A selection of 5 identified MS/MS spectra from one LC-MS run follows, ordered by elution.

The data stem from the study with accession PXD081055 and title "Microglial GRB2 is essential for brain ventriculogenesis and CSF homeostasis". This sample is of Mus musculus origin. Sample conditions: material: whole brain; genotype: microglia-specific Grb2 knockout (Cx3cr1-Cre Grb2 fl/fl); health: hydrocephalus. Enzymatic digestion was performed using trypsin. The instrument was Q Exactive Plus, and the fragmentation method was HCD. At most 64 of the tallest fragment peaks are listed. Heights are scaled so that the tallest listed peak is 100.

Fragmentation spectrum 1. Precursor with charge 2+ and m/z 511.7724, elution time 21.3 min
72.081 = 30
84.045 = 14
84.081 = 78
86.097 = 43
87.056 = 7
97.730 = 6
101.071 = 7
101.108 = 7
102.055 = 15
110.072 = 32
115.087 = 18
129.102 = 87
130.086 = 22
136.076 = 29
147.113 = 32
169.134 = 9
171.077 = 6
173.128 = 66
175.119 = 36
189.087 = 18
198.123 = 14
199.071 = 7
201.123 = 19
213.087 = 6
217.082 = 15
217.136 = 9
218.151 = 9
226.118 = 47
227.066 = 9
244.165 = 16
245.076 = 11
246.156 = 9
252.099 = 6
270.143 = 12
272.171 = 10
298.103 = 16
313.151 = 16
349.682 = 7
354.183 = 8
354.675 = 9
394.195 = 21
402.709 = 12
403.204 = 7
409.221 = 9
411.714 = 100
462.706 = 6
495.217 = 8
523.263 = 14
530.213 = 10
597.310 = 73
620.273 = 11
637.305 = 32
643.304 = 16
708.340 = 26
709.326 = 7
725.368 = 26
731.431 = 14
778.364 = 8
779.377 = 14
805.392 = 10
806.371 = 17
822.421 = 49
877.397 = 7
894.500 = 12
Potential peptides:
1. SLPQSPTHR [95%]
Monoisotopic mass: 1021.5305 Da; Backbone bonds with an ion: 4 of 8; Protein match: Caskin-1 (Caskin1, Q6P9K8)
Peaks accounted for:
72.081 = 30 (unknown)
84.045 = 14 (Imm-Q-NH3)
84.081 = 78 (unknown)
86.097 = 43 (Imm-L/I)
87.056 = 7 (unknown)
97.730 = 6 (unknown)
101.071 = 7 (Imm-Q)
101.108 = 7 (unknown)
102.055 = 15 (unknown)
110.072 = 32 (Imm-H)
115.087 = 18 (unknown)
129.102 = 87 (unknown)
130.086 = 22 (unknown)
136.076 = 29 (unknown)
147.113 = 32 (unknown)
169.134 = 9 (unknown)
171.077 = 6 (unknown)
173.128 = 66 (a2+)
175.119 = 36 (y1+)
189.087 = 18 (unknown)
198.123 = 14 (unknown)
199.071 = 7 (unknown)
201.123 = 19 (b2+)
213.087 = 6 (unknown)
217.082 = 15 (unknown)
217.136 = 9 (unknown)
218.151 = 9 (unknown)
226.118 = 47 (unknown)
227.066 = 9 (unknown)
244.165 = 16 (unknown)
245.076 = 11 (unknown)
246.156 = 9 (unknown)
252.099 = 6 (unknown)
270.143 = 12 (unknown)
272.171 = 10 (unknown)
298.103 = 16 (unknown)
313.151 = 16 (internal PQS)
349.682 = 7 (unknown)
354.183 = 8 (y6-H2O++)
354.675 = 9 (y6-NH3++)
394.195 = 21 (unknown)
402.709 = 12 (y7-H2O++)
403.204 = 7 (y7-NH3++)
409.221 = 9 (unknown)
411.714 = 100 (y7++)
462.706 = 6 (unknown)
495.217 = 8 (unknown)
523.263 = 14 (unknown)
530.213 = 10 (unknown)
597.310 = 73 (y5+)
620.273 = 11 (unknown)
637.305 = 32 (unknown)
643.304 = 16 (unknown)
708.340 = 26 (y6-NH3+)
709.326 = 7 (unknown)
725.368 = 26 (y6+)
731.431 = 14 (unknown)
778.364 = 8 (unknown)
779.377 = 14 (unknown)
805.392 = 10 (y7-NH3+)
806.371 = 17 (unknown)
822.421 = 49 (y7+)
877.397 = 7 (unknown)
894.500 = 12 (unknown)
Probably mixed in: EDAANNYAR, charge 2, m/z 512.23; its peaks: 245.076 = b2+ | 246.156 = y2+ | 409.221 = y3+ | 523.263 = y4+ | 637.305 = y5+ | 779.377 = y7+

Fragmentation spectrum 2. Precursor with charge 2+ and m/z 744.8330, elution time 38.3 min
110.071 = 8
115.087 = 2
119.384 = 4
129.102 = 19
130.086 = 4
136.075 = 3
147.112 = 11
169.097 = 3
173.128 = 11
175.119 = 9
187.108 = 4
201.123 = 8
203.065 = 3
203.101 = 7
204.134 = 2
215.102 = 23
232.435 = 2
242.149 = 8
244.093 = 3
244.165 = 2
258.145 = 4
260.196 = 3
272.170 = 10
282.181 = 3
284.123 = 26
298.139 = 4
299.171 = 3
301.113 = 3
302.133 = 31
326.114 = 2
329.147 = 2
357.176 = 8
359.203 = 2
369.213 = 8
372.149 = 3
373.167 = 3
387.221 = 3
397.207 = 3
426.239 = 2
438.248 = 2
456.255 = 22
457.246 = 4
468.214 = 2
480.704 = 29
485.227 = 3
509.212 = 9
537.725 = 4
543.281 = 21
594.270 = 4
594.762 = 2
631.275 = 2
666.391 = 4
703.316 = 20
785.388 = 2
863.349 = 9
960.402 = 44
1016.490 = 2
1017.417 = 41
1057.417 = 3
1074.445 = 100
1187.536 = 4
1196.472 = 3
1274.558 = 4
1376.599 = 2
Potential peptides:
1. VDSLGGPC[Carbamidomethyl]C[Carbamidomethyl]SPSPR [99%]
Monoisotopic mass: 1487.6497 Da; Backbone bonds with an ion: 12 of 13
Peaks accounted for:
110.071 = 8 (unknown)
115.087 = 2 (unknown)
119.384 = 4 (unknown)
129.102 = 19 (unknown)
130.086 = 4 (unknown)
136.075 = 3 (unknown)
147.112 = 11 (unknown)
169.097 = 3 (unknown)
173.128 = 11 (internal SL-CO)
175.119 = 9 (y1+)
187.108 = 4 (a2+)
201.123 = 8 (internal SL)
203.065 = 3 (internal DS)
203.101 = 7 (unknown)
204.134 = 2 (unknown)
215.102 = 23 (b2+)
232.435 = 2 (unknown)
242.149 = 8 (unknown)
244.093 = 3 (unknown)
244.165 = 2 (unknown)
258.145 = 4 (internal SLG)
260.196 = 3 (unknown)
272.170 = 10 (y2+)
282.181 = 3 (unknown)
284.123 = 26 (b3-H2O+)
298.139 = 4 (unknown)
299.171 = 3 (unknown)
301.113 = 3 (unknown)
302.133 = 31 (b3+)
326.114 = 2 (unknown)
329.147 = 2 (unknown)
357.176 = 8 (unknown)
359.203 = 2 (y3+)
369.213 = 8 (unknown)
372.149 = 3 (unknown)
373.167 = 3 (unknown)
387.221 = 3 (unknown)
397.207 = 3 (b4-H2O+)
426.239 = 2 (unknown)
438.248 = 2 (y4-H2O+)
456.255 = 22 (y4+)
457.246 = 4 (unknown)
468.214 = 2 (unknown)
480.704 = 29 (y8++)
485.227 = 3 (unknown)
509.212 = 9 (y9++)
537.725 = 4 (y10++)
543.281 = 21 (y5+)
594.270 = 4 (y11++)
594.762 = 2 (unknown)
631.275 = 2 (unknown)
666.391 = 4 (unknown)
703.316 = 20 (y6+)
785.388 = 2 (unknown)
863.349 = 9 (y7+)
960.402 = 44 (y8+)
1016.490 = 2 (unknown)
1017.417 = 41 (y9+)
1057.417 = 3 (y10-NH3+)
1074.445 = 100 (y10+)
1187.536 = 4 (y11+)
1196.472 = 3 (unknown)
1274.558 = 4 (y12+)
1376.599 = 2 (unknown)

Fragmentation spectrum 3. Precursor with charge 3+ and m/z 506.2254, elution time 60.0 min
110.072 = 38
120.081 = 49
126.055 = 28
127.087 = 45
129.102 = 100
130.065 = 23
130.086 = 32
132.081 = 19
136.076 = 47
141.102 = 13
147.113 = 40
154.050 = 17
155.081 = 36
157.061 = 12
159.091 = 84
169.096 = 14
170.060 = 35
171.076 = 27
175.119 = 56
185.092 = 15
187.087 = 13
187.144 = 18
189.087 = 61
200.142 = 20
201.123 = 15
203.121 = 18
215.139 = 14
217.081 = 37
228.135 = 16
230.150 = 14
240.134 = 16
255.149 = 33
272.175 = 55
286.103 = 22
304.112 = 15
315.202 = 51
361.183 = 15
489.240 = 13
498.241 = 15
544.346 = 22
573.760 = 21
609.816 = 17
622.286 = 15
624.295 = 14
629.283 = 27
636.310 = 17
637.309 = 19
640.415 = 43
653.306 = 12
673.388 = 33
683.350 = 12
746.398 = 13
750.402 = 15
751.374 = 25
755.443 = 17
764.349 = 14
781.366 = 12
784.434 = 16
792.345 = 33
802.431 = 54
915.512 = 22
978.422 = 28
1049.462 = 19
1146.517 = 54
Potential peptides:
1. SEGPPAWYMHGER [99%]
Monoisotopic mass: 1515.6565 Da; Backbone bonds with an ion: 10 of 12; Protein match: Neuron navigator 1 (Nav1, Q8CH77)
Peaks accounted for:
110.072 = 38 (Imm-H)
120.081 = 49 (unknown)
126.055 = 28 (unknown)
127.087 = 45 (unknown)
129.102 = 100 (unknown)
130.065 = 23 (unknown)
130.086 = 32 (unknown)
132.081 = 19 (unknown)
136.076 = 47 (Imm-Y)
141.102 = 13 (unknown)
147.113 = 40 (unknown)
154.050 = 17 (unknown)
155.081 = 36 (unknown)
157.061 = 12 (unknown)
159.091 = 84 (Imm-W)
169.096 = 14 (unknown)
170.060 = 35 (unknown)
171.076 = 27 (unknown)
175.119 = 56 (y1+)
185.092 = 15 (unknown)
187.087 = 13 (unknown)
187.144 = 18 (unknown)
189.087 = 61 (a2+)
200.142 = 20 (unknown)
201.123 = 15 (unknown)
203.121 = 18 (unknown)
215.139 = 14 (unknown)
217.081 = 37 (b2+)
228.135 = 16 (unknown)
230.150 = 14 (unknown)
240.134 = 16 (unknown)
255.149 = 33 (unknown)
272.175 = 55 (unknown)
286.103 = 22 (unknown)
304.112 = 15 (unknown)
315.202 = 51 (unknown)
361.183 = 15 (y3+)
489.240 = 13 (unknown)
498.241 = 15 (y4+)
544.346 = 22 (unknown)
573.760 = 21 (y9++)
609.816 = 17 (unknown)
622.286 = 15 (y10++)
624.295 = 14 (unknown)
629.283 = 27 (y5+)
636.310 = 17 (unknown)
637.309 = 19 (unknown)
640.415 = 43 (unknown)
653.306 = 12 (unknown)
673.388 = 33 (unknown)
683.350 = 12 (unknown)
746.398 = 13 (unknown)
750.402 = 15 (unknown)
751.374 = 25 (unknown)
755.443 = 17 (unknown)
764.349 = 14 (unknown)
781.366 = 12 (unknown)
784.434 = 16 (unknown)
792.345 = 33 (y6+)
802.431 = 54 (unknown)
915.512 = 22 (unknown)
978.422 = 28 (y7+)
1049.462 = 19 (y8+)
1146.517 = 54 (y9+)
Probably mixed in: WLSSEIEETKPAK, charge 3, m/z 506.60; its peaks: 147.113 = y1+ | 315.202 = y3+ | 544.346 = y5+ | 673.388 = y6+ | 802.431 = y7+ | 915.512 = y8+

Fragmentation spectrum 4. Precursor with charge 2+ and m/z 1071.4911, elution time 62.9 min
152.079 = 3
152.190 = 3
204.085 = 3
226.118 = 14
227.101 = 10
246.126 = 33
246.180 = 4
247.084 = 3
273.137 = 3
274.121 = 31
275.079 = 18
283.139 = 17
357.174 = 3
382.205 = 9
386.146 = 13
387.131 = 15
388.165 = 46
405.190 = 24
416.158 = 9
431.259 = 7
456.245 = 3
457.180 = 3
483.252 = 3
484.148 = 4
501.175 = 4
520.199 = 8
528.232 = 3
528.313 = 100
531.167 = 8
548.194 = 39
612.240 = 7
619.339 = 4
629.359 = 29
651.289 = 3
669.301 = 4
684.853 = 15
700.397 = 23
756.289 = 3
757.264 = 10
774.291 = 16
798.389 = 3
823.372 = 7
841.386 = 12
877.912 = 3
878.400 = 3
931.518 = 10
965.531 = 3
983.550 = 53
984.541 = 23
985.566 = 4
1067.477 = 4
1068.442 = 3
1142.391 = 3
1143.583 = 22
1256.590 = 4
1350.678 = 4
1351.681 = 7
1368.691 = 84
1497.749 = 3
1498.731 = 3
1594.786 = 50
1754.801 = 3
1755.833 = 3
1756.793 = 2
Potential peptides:
1. C[Carbamidomethyl]LNC[Carbamidomethyl]PEPQC[Carbamidomethyl]PSVATPGQVK [99%]
Monoisotopic mass: 2140.9704 Da; Backbone bonds with an ion: 12 of 18; Protein match: E3 ubiquitin-protein ligase RNF14 (Rnf14, Q9JI90)
Peaks accounted for:
152.079 = 3 (unknown)
152.190 = 3 (unknown)
204.085 = 3 (unknown)
226.118 = 14 (internal PQ)
227.101 = 10 (internal PE)
246.126 = 33 (a2+)
246.180 = 4 (y2+)
247.084 = 3 (internal NC[Carbamidomethyl]-CO)
273.137 = 3 (unknown)
274.121 = 31 (b2+)
275.079 = 18 (internal NC[Carbamidomethyl])
283.139 = 17 (internal PGQ)
357.174 = 3 (unknown)
382.205 = 9 (internal PGQV)
386.146 = 13 (internal PQC[Carbamidomethyl])
387.131 = 15 (internal C[Carbamidomethyl]PE)
388.165 = 46 (b3+)
405.190 = 24 (unknown)
416.158 = 9 (unknown)
431.259 = 7 (y4+)
456.245 = 3 (internal PSVAT)
457.180 = 3 (unknown)
483.252 = 3 (unknown)
484.148 = 4 (unknown)
501.175 = 4 (internal NC[Carbamidomethyl]PE)
520.199 = 8 (a4+)
528.232 = 3 (unknown)
528.313 = 100 (y5+)
531.167 = 8 (b4-NH3+)
548.194 = 39 (b4+)
612.240 = 7 (internal PEPQC[Carbamidomethyl])
619.339 = 4 (unknown)
629.359 = 29 (y6+)
651.289 = 3 (unknown)
669.301 = 4 (internal PQC[Carbamidomethyl]PSV)
684.853 = 15 (y13++)
700.397 = 23 (y7+)
756.289 = 3 (unknown)
757.264 = 10 (b6-NH3+)
774.291 = 16 (b6+)
798.389 = 3 (unknown)
823.372 = 7 (unknown)
841.386 = 12 (unknown)
877.912 = 3 (y16++)
878.400 = 3 (unknown)
931.518 = 10 (unknown)
965.531 = 3 (y10-H2O+)
983.550 = 53 (y10+)
984.541 = 23 (unknown)
985.566 = 4 (unknown)
1067.477 = 4 (unknown)
1068.442 = 3 (unknown)
1142.391 = 3 (b9-NH3+)
1143.583 = 22 (y11+)
1256.590 = 4 (unknown)
1350.678 = 4 (y13-H2O+)
1351.681 = 7 (unknown)
1368.691 = 84 (y13+)
1497.749 = 3 (y14+)
1498.731 = 3 (unknown)
1594.786 = 50 (y15+)
1754.801 = 3 (y16+)
1755.833 = 3 (unknown)
1756.793 = 2 (unknown)

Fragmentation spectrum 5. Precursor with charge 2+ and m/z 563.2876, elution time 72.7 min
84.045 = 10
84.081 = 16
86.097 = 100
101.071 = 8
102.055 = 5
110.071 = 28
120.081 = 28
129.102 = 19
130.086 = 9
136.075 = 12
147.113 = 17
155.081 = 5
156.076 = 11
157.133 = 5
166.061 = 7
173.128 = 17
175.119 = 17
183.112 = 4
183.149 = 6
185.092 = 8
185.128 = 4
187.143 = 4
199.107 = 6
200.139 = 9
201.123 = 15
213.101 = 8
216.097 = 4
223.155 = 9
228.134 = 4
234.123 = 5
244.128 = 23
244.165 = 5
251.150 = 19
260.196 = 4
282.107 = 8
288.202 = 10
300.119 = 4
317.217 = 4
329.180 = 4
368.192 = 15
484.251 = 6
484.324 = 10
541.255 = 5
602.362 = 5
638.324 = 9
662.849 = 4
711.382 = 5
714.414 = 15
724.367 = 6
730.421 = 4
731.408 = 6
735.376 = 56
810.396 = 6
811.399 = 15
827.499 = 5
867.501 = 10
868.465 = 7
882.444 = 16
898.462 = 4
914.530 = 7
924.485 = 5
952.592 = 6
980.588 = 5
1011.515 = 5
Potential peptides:
1. SGVFPSNYVR [90%]
Monoisotopic mass: 1124.5615 Da; Backbone bonds with an ion: 4 of 9; Protein match: Intersectin-1 (Itsn1, Q9Z0R4)
Peaks accounted for:
84.045 = 10 (unknown)
84.081 = 16 (unknown)
86.097 = 100 (unknown)
101.071 = 8 (unknown)
102.055 = 5 (unknown)
110.071 = 28 (unknown)
120.081 = 28 (Imm-F)
129.102 = 19 (unknown)
130.086 = 9 (unknown)
136.075 = 12 (Imm-Y)
147.113 = 17 (unknown)
155.081 = 5 (unknown)
156.076 = 11 (unknown)
157.133 = 5 (unknown)
166.061 = 7 (unknown)
173.128 = 17 (unknown)
175.119 = 17 (y1+)
183.112 = 4 (unknown)
183.149 = 6 (unknown)
185.092 = 8 (unknown)
185.128 = 4 (unknown)
187.143 = 4 (unknown)
199.107 = 6 (unknown)
200.139 = 9 (unknown)
201.123 = 15 (unknown)
213.101 = 8 (unknown)
216.097 = 4 (unknown)
223.155 = 9 (unknown)
228.134 = 4 (unknown)
234.123 = 5 (unknown)
244.128 = 23 (b3+)
244.165 = 5 (unknown)
251.150 = 19 (unknown)
260.196 = 4 (unknown)
282.107 = 8 (unknown)
288.202 = 10 (unknown)
300.119 = 4 (unknown)
317.217 = 4 (unknown)
329.180 = 4 (unknown)
368.192 = 15 (y6++)
484.251 = 6 (unknown)
484.324 = 10 (unknown)
541.255 = 5 (unknown)
602.362 = 5 (unknown)
638.324 = 9 (y5+)
662.849 = 4 (unknown)
711.382 = 5 (unknown)
714.414 = 15 (unknown)
724.367 = 6 (unknown)
730.421 = 4 (unknown)
731.408 = 6 (unknown)
735.376 = 56 (y6+)
810.396 = 6 (unknown)
811.399 = 15 (unknown)
827.499 = 5 (unknown)
867.501 = 10 (unknown)
868.465 = 7 (unknown)
882.444 = 16 (y7+)
898.462 = 4 (unknown)
914.530 = 7 (unknown)
924.485 = 5 (unknown)
952.592 = 6 (unknown)
980.588 = 5 (unknown)
1011.515 = 5 (unknown)
Probably mixed in: DPSLTEPVIR, charge 2, m/z 563.81; its peaks: 288.202 = y2+ | 300.119 = b3+ | 484.324 = y4+ | 714.414 = y6+ | 827.499 = y7+ | 914.530 = y8+